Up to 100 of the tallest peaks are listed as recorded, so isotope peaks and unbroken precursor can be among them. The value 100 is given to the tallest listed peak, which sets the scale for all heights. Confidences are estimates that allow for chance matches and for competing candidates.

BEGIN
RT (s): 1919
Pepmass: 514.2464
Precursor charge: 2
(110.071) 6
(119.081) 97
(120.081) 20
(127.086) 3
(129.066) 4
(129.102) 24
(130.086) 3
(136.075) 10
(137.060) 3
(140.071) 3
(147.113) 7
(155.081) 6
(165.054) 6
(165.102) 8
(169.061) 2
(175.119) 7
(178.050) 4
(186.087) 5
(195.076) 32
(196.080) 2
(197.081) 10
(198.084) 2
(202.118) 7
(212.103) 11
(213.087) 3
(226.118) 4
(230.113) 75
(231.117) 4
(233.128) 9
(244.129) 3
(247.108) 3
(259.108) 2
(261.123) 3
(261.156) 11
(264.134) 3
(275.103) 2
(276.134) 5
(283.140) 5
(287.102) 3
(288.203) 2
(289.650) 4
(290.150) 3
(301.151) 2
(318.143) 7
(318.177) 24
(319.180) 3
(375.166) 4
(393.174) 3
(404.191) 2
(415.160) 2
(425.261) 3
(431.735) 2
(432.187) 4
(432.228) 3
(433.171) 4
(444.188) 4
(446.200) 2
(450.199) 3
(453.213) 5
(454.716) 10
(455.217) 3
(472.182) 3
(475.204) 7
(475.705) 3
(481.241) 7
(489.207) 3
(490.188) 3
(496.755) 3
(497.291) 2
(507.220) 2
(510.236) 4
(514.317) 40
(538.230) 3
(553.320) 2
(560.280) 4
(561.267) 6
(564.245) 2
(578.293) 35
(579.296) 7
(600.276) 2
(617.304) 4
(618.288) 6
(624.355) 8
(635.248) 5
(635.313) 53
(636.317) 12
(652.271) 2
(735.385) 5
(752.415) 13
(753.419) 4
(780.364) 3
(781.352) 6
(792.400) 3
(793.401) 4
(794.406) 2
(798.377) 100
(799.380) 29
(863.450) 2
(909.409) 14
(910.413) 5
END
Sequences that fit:
1) TQYGPYGNK (99%)
Mods: none | Chemical formula: C46H66N12O15 | Explained intensity: 56% | Order not shown by the fragments: T1-Q2
Fragment ions:
127.086: internal GP-CO
129.102: y1-H2O
130.086: y1-NH3
136.075: imm(Y)
147.113: y1
155.081: internal GP
202.118: a2
212.103: b2-H2O
213.087: b2-NH3
230.113: b2
231.117: b2 13C
233.128: internal PY-CO
244.129: y2-NH3
261.123: internal PY
261.156: y2
289.650: y5^2+
301.151: y3-NH3
318.143: internal YGP
318.177: y3
319.180: y3 13C
375.166: b3-H2O
393.174: b3
432.187: b4-H2O
433.171: b4-NH3
446.200: internal QYGP
450.199: b4
481.241: y4
561.267: y5-NH3
578.293: y5
579.296: y5 13C
618.288: y6-NH3
635.313: y6
636.317: y6 13C
781.352: y7-NH3
798.377: y7
799.380: y7 13C
909.409: y8-NH3
910.413: y8-NH3 13C

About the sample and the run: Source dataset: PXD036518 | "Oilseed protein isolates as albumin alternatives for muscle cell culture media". Recorded for this sample: organism: Brassica napus; material: rapeseed protein isolate; extract: alkaline extraction, acid precipitation, soluble at pH 7.2, ultrafiltration 3 kDa. Digestion: trypsin. Acquired on Orbitrap Exploris 480 with HCD.